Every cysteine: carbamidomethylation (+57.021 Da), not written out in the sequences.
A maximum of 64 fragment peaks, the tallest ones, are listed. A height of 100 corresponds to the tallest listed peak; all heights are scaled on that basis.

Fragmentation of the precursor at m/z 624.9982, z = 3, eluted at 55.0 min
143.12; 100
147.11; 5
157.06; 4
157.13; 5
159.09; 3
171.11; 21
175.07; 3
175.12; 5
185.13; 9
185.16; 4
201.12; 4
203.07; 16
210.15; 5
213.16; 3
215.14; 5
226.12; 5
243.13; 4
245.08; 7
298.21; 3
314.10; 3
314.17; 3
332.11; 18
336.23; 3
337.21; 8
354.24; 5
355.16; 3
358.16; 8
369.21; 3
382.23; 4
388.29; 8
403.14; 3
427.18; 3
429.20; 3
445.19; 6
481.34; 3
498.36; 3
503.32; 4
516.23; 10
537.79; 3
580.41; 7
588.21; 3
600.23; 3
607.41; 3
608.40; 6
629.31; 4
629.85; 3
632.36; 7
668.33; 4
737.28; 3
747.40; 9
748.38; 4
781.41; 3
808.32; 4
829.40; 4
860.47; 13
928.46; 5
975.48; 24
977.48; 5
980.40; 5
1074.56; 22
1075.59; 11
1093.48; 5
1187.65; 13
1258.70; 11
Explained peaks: 147.11 is y1 +K | 388.29 is y3 +KL | 503.32 is y4 +D | 632.36 is y5 +E | 747.40 is y6 +D | 860.47 is y7 +L | 975.48 is y8 +D | 1074.56 is y9 +V | 537.79 is y9^2 | 1187.65 is y10 +L | 1258.70 is y11 +A | 629.85 is y11^2 | 171.11 is b2 +GL | 355.16 is b4-18 | 668.33 is b7-18 | 781.41 is b8-18 | 143.12 is a2 | 157.13 is int LA-28 | 175.07 is int SD-28 | 185.13 is int LA | 185.16 is int LV-28 | 201.12 is int LS | 203.07 is int SD | 213.16 is int LV | 245.08 is int DE | 298.21 is int LAL | 314.17 is int ELA | 358.16 is int DEL | 429.20 is int DELA
Candidate: GLSDELALVDLDEDKLK
Estimated confidence: 99%
PTMs: none | Elemental formula: C81H137N19O31 | Bond coverage: 11 of 16 | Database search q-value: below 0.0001 | From protein: L-lactate dehydrogenase A-like 6B (LDHAL6B, Q9BYZ2) | Organism: Homo sapiens

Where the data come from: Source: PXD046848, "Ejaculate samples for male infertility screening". Species: Homo sapiens. The study compares the proteome of whole ejaculate with the proteomes of seminal plasma and spermatozoa separated from the same ejaculate. The aim is to judge whether ejaculate can serve as a simple specimen for protein markers of male fertility. Semen came from three healthy normozoospermic fertile donors; each fraction was measured by label-free shotgun proteomics with technical replicate injections. Recorded for this sample: material: spermatozoa; clinical group: healthy normozoospermic fertile. Cleavage enzyme: trypsin. What were the spectra measured on? Q Exactive HF.